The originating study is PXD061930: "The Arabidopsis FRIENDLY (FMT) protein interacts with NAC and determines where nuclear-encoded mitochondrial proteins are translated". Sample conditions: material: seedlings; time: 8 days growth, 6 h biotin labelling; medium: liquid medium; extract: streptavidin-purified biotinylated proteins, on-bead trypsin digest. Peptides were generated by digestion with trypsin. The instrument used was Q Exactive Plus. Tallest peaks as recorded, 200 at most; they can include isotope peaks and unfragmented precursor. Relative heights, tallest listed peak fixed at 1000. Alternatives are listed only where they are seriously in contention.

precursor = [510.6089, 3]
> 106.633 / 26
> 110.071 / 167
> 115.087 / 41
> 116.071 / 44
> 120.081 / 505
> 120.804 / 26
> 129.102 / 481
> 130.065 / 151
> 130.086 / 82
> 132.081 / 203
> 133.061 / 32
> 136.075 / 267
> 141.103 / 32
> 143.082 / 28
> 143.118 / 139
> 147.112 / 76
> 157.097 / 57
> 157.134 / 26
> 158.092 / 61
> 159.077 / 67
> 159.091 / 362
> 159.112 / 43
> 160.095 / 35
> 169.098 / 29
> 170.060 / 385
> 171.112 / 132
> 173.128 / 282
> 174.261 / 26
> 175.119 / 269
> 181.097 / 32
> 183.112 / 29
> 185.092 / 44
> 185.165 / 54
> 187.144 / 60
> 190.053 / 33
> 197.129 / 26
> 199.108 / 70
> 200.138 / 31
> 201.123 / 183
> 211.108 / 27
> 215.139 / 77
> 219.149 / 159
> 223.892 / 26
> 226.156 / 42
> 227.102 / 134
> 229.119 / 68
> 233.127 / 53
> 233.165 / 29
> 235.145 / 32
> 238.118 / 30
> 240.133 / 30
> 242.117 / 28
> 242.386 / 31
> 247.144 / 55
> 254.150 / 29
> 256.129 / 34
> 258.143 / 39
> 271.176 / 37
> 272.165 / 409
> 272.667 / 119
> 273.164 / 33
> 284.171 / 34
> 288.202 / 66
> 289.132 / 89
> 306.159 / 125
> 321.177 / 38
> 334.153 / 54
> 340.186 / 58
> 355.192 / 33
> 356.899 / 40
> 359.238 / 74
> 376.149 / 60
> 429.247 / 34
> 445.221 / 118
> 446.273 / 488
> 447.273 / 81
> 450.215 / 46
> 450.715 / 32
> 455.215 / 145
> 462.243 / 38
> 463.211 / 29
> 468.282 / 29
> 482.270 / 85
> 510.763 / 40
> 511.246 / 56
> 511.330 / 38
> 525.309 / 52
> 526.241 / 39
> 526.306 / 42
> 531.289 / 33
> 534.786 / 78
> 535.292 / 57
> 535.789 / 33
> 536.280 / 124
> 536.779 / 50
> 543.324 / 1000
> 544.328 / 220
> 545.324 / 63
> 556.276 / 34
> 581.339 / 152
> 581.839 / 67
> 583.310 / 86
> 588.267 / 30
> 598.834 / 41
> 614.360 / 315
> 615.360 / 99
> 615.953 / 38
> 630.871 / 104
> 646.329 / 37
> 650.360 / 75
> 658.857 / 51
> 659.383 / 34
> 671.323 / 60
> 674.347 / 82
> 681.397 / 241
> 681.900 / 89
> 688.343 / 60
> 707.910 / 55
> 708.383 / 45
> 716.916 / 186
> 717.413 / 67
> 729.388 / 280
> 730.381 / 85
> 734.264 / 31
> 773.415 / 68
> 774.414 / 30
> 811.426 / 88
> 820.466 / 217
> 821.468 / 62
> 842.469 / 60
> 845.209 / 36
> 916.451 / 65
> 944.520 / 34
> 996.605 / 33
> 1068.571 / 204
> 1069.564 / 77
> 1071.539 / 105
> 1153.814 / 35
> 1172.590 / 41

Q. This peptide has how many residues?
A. The peptide is 13 residues long.

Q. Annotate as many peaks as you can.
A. 175.119: y1+ | 288.202: y2+ | 359.238: y3+ | 446.273: y4+ | 543.324: y5+ | 272.165: y5++ | 614.360: y6+ | 729.388: y7+ | 842.469: y8+ | 1068.571: y10+ | 534.786: y10++ | 598.834: y11++ | 334.153: b2+ | 462.243: b3+ | 688.343: b5+ | 916.451: b7+ | 158.092: y1-NH3+ | 271.176: y2-NH3+ | 429.247: y4-NH3+ | 525.309: y5-H2O+ | 445.221: b3-NH3+ | 671.323: b5-NH3+ | 450.215: b7-NH3++ | 306.159: a2+ | 141.103: internal AP-CO | 157.097: internal PS-CO | 159.077: internal SA | 169.098: internal AP | 185.092: internal PS | 199.108: internal PE-CO | 201.123: internal ID-CO | 226.156: internal KP | 227.102: internal PE | 229.119: internal ID | 238.118: internal APS-H2O | 256.129: internal APS | 340.186: internal PEI | 455.215: internal PEID | 468.282: internal KPEI | 120.081: immonium F | 159.091: immonium W | 160.095: immonium W M+1 | 272.667: y5++ M+1 | 447.273: y4+ M+1 | 450.715: b7-NH3++ M+1 | 535.292: y10++ M+1 | 535.789: y10++ M+2 | 544.328: y5+ M+1 | 615.360: y6+ M+1

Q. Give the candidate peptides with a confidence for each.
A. WFKPEIDAPSAIR, 99%

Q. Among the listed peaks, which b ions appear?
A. b2, b3, b5 and b7.